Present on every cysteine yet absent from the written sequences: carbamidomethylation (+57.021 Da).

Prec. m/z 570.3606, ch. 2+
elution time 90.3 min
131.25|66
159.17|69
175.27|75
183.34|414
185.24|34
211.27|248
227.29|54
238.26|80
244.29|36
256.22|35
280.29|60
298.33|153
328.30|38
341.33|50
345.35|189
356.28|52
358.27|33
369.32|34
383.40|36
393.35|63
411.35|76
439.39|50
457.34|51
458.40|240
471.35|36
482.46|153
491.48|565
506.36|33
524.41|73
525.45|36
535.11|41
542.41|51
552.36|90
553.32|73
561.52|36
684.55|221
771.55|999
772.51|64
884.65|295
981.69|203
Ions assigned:
y1+: 175.27
y3+: 345.35
y4+: 458.40
y6+: 684.55
y7+: 771.55
y8+: 884.65
y9+: 981.69
y9++: 491.48
y10++: 535.11
b2+: 159.17
b3+: 256.22
b4+: 369.32
y3-NH3+: 328.30
y9-H2O++: 482.46
b3-H2O+: 238.26
b6-NH3+: 552.36
a2+: 131.25
a4+: 341.33
precursor-H2O++: 561.52
y7+ isotope: 772.51
Best hit: ASPLSLLIGLR 99%
Modified residues: none; Mass error: -0.7 ppm; Share of listed intensity explained: 68%; Neutral mass: 1138.707 Da

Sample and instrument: Experimental condition: organism: Salmonella enterica serovar Typhimurium; material: cells; medium: M9CA medium with glucose. Peptides were generated by digestion with trypsin. Tandem mass spectra were obtained on Orbitrap Fusion Lumos. The fragment scans are low resolution (about ±0.5 m/z).